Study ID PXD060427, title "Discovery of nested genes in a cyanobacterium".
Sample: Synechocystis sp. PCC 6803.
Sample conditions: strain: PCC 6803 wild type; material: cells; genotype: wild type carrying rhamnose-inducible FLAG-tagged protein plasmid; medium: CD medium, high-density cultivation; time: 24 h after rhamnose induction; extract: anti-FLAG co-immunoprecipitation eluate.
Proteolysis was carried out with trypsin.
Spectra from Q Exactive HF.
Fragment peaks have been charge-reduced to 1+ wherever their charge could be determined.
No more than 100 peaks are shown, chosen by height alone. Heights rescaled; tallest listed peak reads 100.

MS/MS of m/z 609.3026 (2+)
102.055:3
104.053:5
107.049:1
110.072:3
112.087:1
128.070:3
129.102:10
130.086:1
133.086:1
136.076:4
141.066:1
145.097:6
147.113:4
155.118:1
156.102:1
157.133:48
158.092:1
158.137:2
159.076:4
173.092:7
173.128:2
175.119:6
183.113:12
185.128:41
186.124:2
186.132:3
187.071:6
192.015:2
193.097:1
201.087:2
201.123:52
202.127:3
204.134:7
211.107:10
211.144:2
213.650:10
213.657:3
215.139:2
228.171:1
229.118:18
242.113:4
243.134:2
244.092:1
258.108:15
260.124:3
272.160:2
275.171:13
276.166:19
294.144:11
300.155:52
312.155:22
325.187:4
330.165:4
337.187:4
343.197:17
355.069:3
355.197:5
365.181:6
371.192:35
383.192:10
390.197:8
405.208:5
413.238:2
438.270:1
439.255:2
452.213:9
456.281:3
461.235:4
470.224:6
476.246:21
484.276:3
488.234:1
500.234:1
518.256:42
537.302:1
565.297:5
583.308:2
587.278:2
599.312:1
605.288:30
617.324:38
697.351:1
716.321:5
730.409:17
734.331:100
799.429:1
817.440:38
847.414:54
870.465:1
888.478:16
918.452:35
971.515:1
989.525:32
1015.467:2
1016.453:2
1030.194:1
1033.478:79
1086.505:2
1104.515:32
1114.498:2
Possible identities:
1. IADAIEEAETR [99%]
Modified residues: none
Elemental formula: C50H84N14O21
Theoretical neutral mass: 1216.5935 Da
Mass error: -2.4 ppm
Intensity explained: 58%
Bonds covered: 10 of 10
Protein: ATP synthase subunit b (atpF, P27181)
Protein's organism: Synechocystis sp.
Order not fixed by the main ion series: none
Annotation: y6 734.331 | y9 1033.478 | y7 847.414 | b3 300.155 | a2 157.133 | b2 185.128 | b4 371.192 | y8 918.452 | y10 1104.515 | y5 605.288 | y4 476.246 | y2 276.166 | a4 343.197 | ADA internal 258.108 | y5-H2O 2+ 294.144 | EA-CO internal 173.092 | y1 175.119 | AD internal 187.071 | y6-H2O 716.321 | y3 405.208 | AD-CO internal 159.076 | a5 456.281 | imm. E 102.055 | b5 484.276 | b2 iso1 186.132 | a3 272.160 | IE internal 243.134 | a2 iso1 158.137 | EA internal 201.087 | y9-NH3 1016.453 | IE-CO internal 215.139 | y9-H2O 1015.467 | y10-H2O 1086.505 | y5-H2O 587.278 | imm. R-NH3 112.087 | y1-NH3 158.092